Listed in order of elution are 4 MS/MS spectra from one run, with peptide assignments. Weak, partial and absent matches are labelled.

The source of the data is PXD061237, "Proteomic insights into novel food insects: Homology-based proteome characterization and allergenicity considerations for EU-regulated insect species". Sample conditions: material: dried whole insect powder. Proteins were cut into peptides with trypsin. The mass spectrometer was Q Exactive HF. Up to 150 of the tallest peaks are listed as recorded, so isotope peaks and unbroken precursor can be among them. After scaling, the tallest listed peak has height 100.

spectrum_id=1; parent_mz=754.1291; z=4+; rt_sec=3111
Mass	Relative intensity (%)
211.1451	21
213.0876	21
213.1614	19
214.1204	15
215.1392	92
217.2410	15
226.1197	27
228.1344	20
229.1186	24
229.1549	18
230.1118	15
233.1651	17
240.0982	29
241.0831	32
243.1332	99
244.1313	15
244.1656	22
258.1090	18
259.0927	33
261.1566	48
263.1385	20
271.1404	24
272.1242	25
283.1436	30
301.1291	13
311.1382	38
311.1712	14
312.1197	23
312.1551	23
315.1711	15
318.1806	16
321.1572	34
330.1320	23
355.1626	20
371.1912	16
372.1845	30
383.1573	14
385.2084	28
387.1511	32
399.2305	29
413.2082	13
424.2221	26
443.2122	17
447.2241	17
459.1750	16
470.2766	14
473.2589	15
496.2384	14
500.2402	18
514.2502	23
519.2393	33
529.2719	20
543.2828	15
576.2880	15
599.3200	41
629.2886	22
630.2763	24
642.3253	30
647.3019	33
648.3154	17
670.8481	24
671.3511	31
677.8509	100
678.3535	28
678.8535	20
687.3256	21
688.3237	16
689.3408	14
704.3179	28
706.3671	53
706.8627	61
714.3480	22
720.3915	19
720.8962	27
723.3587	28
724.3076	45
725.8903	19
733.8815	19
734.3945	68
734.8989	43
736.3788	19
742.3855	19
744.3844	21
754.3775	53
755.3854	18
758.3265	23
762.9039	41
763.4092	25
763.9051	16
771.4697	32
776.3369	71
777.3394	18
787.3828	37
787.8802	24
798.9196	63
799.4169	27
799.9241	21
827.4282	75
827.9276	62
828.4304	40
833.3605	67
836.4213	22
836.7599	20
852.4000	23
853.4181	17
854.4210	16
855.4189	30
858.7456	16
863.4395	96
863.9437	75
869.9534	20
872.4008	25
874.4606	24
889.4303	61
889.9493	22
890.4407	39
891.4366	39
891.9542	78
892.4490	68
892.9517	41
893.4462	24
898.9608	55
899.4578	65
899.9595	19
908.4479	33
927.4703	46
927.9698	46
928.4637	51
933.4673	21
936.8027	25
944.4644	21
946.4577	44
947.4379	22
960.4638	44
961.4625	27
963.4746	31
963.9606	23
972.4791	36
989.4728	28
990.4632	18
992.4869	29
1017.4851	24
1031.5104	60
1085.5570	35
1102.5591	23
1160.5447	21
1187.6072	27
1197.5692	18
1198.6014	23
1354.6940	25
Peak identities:
  261.1566 y2 +NK
  519.2393 y4 +EE
  647.3019 y5 +Q
  776.3369 y6 +E
  889.4303 y7 +L
  960.4638 y8 +A
  1031.5104 y9 +A
  1160.5447 y10 +E
  872.4008 y23+++
  399.2305 b3 +RLE
  470.2766 b4 +A
  599.3200 b5 +E
  642.3253 b11++
  1354.6940 b12 +A
  677.8509 b12++
  734.3945 b13++ +L
  827.4282 b14++ +E(cam)
  891.9542 b15++ +E
  927.4703 b16++ +A
  244.1313 y2-NH3
  372.1845 y3-H2O
  629.2886 y5-H2O
  630.2763 y5-NH3
  758.3265 y6-H2O
  413.2082 b7-NH3++
  725.8903 b13-NH3++
  271.1404 QAA internal
  272.1242 AEA internal
  312.1197 EAE-H2O internal
  330.1320 EAE internal
  371.1912 ELQ internal
  385.2084 EAAL internal
  387.1511 E(cam)EA internal
  443.2122 LEAE internal
  678.3535 b12++ isotope
  678.8535 b12++ 2nd isotope
  734.8989 b13++ isotope
  777.3394 y6 isotope
  827.9276 b14++ isotope
  828.4304 b14++ 2nd isotope
  890.4407 y7 isotope
  891.4366 y7 2nd isotope
  892.4490 b15++ isotope
  892.9517 b15++ 2nd isotope
  893.4462 b15++ 3rd isotope
  927.9698 b16++ isotope
  928.4637 b16++ 2nd isotope
  961.4625 y8 isotope
Peptide matches:
#1 RLEAEKDELQAALE(cam)EAEAALEQEENK (0.30)
#2 RLEAEKDELQAALEE(cam)AEAALEQEENK (0.20)
#3 RLEAEKDE(cam)LQAALEEAEAALEQEENK (0.10)
#4 other (0.40)
These differ only in where the modification sits.

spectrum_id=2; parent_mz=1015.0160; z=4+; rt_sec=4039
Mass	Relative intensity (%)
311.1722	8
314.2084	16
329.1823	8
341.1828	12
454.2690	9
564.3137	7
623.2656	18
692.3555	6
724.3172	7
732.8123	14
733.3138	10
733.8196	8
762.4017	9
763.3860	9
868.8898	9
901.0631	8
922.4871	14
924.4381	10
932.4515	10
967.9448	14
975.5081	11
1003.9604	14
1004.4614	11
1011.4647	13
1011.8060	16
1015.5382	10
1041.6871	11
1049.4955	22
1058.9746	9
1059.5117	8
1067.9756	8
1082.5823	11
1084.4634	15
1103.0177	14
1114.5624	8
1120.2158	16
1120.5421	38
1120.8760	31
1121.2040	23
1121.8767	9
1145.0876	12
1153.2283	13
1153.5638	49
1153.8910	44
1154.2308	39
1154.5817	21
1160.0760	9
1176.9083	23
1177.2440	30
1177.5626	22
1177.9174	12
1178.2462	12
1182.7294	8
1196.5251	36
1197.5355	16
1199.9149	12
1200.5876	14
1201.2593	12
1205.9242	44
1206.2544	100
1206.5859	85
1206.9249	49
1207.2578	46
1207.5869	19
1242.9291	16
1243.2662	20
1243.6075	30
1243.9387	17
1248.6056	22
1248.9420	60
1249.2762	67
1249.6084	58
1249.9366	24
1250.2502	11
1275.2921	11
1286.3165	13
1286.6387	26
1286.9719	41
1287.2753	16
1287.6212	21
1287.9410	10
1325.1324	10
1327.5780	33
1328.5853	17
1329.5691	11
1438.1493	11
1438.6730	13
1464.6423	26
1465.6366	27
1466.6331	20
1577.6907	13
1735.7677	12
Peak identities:
  623.2656 y5
  1196.5251 y10
  1327.5780 y11 +M
  1464.6423 y12 +H
  732.8123 y12++
  1577.6907 y13 +I
  1735.7677 y15 +SA
  967.9448 y17++ +AQ
  1103.0177 y20++ +AQA
  1438.1493 y26++
  1120.2158 y30+++
  1153.2283 y31+++ +V
  1176.9083 y32+++ +A
  1205.9242 y33+++ +S
  1248.6056 y34+++ +Q
  1286.3165 y35+++ +I
  314.2084 b3 +SII
  1182.7294 b11
  724.3172 y12-NH3++
  1058.9746 y19-NH3++
  311.1722 IQS-H2O internal
  329.1823 IQS internal
  733.3138 y12++ isotope
  733.8196 y12++ 2nd isotope
  1120.5421 y30+++ isotope
  1120.8760 y30+++ 2nd isotope
  1121.2040 y30+++ 3rd isotope
  1153.5638 y31+++ isotope
  1153.8910 y31+++ 2nd isotope
  1154.2308 y31+++ 3rd isotope
  1177.2440 y32+++ isotope
  1197.5355 y10 isotope
  1206.2544 y33+++ isotope
  1206.5859 y33+++ 2nd isotope
  1206.9249 y33+++ 3rd isotope
  1248.9420 y34+++ isotope
  1249.2762 y34+++ 2nd isotope
  1249.6084 y34+++ 3rd isotope
  1328.5853 y11 isotope
  1465.6366 y12 isotope
  1466.6331 y12 2nd isotope
Peptide matches:
#1 SIIQSAVTLLRPEDSELAQAAQSAIHMLTTEEYGMD(-h2o)R (0.35)
#2 other (0.65)

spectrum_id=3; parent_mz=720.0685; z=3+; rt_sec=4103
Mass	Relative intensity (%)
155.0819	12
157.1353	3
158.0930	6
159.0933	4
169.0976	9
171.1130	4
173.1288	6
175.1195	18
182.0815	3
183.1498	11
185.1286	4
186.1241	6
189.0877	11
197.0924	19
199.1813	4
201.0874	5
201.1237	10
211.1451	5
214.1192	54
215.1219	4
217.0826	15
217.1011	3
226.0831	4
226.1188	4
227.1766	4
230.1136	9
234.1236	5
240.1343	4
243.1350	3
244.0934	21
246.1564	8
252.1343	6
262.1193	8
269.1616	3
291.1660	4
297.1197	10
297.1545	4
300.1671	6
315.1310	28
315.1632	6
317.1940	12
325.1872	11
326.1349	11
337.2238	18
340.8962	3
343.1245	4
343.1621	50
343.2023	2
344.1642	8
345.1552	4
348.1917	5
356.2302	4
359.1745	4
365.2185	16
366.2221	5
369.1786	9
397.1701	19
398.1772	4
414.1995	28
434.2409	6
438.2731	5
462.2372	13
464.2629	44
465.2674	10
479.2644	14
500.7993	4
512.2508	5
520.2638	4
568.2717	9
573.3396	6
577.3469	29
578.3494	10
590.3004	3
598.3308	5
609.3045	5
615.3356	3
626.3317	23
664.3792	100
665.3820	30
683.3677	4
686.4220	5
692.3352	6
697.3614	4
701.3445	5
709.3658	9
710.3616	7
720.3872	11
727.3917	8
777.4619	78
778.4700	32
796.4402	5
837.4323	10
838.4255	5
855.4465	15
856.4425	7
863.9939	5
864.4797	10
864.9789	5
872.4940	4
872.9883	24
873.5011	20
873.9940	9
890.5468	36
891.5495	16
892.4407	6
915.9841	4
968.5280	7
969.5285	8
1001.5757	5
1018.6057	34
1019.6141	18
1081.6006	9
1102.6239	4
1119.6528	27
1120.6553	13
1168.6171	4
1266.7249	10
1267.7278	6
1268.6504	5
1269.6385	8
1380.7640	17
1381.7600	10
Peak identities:
  175.1195 y1 +R
  246.1564 y2 +A
  317.1940 y3 +A
  464.2629 y4 +F
  577.3469 y5 +L
  664.3792 y6 +S
  777.4619 y7 +L
  890.5468 y8 +L
  1018.6057 y9 +Q
  1119.6528 y10 +T
  1266.7249 y11 +F
  1380.7640 y12 +N
  872.9883 y16++
  214.1192 b2 +VN
  343.1621 b3 +E
  414.1995 b4 +A
  568.2717 b6 +PG
  158.0930 y1-NH3
  300.1671 y3-NH3
  1001.5757 y9-NH3
  500.7993 y9-H2O++
  1102.6239 y10-NH3
  863.9939 y16-H2O++
  864.4797 y16-NH3++
  197.0924 b2-NH3
  326.1349 b3-NH3
  397.1701 b4-NH3
  186.1241 a2
  315.1632 a3
  155.0819 PG internal
  169.0976 AP internal
  173.1288 LS-CO internal
  183.1498 PI-CO internal
  199.1813 LL-CO internal
  201.0874 EA internal
  201.1237 LS internal
  211.1451 PI internal
  226.0831 NE-H2O internal
  226.1188 APG internal
  227.1766 LL internal
  230.1136 TQ internal
  234.1236 NF-CO internal
  244.0934 NE internal
  252.1343 PGP internal
  262.1193 NF internal
  297.1197 NEA-H2O internal
  315.1310 NEA internal
  325.1872 PIN internal
  348.1917 SLF internal
  365.2185 PGPI internal
  479.2644 PGPIN internal
  626.3317 PGPINF internal
  215.1219 b2 isotope
  344.1642 b3 isotope
  366.2221 PGPI internal isotope
  398.1772 b4-NH3 isotope
  465.2674 y4 isotope
  578.3494 y5 isotope
  665.3820 y6 isotope
  778.4700 y7 isotope
  864.9789 y16-NH3++ isotope
  891.5495 y8 isotope
  1019.6141 y9 isotope
  1120.6553 y10 isotope
  1267.7278 y11 isotope
  1381.7600 y12 isotope
Peptide matches:
#1 VNEAPGPINFTQLLSLFAAR (0.99)
Precursor mass error: +11.8 ppm | Backbone bonds with an ion: 16 of 19 | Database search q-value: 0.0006 | Protein match: Myosin regulatory light chain (A0A9E7YWL6) | Residues: 104-123 | Order not shown by the fragments: V1-N2, P5-G6, P7-I8

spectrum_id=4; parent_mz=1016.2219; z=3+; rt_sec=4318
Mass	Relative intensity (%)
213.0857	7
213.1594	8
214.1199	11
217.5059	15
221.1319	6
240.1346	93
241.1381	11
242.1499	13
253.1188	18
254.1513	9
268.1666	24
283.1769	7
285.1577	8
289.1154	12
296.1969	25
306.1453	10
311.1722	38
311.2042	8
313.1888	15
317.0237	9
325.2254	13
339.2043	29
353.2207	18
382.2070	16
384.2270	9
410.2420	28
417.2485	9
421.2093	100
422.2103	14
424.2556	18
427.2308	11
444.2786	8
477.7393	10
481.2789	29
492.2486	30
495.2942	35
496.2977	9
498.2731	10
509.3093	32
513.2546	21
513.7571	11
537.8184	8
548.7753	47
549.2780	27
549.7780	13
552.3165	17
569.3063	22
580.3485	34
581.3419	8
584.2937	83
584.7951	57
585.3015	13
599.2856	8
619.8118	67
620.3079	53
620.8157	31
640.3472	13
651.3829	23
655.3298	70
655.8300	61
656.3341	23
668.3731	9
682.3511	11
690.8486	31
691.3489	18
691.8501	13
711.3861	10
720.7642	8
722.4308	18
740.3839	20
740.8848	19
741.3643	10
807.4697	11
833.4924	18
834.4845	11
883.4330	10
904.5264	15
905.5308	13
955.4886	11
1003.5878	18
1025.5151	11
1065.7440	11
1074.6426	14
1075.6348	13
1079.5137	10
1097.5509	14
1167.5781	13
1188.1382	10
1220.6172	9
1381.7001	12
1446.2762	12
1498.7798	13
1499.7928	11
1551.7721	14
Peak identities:
  240.1346 b3 +AAP
  311.1722 b4 +A
  410.2420 b5 +V
  509.3093 b6 +V
  580.3485 b7 +A
  651.3829 b8 +A
  722.4308 b9 +A
  599.2856 y11-NH3++
  283.1769 a4
  241.1381 b3 isotope
Peptide matches:
#1 AAPAVVAAAPAVRTATLTTVVN(deam)NPGHAVSYR (0.25)
#2 AAPAVVAAAPAVRTATLTTVVNN(deam)PGHAVSYR (0.15)
#3 AAPAVVAAAPAVRTATLTTVVNNPGHAVSYR at M+1 (0.10)
#4 other (0.50)
A deamidated peptide is hard to tell from a heavier isotope of the unmodified one.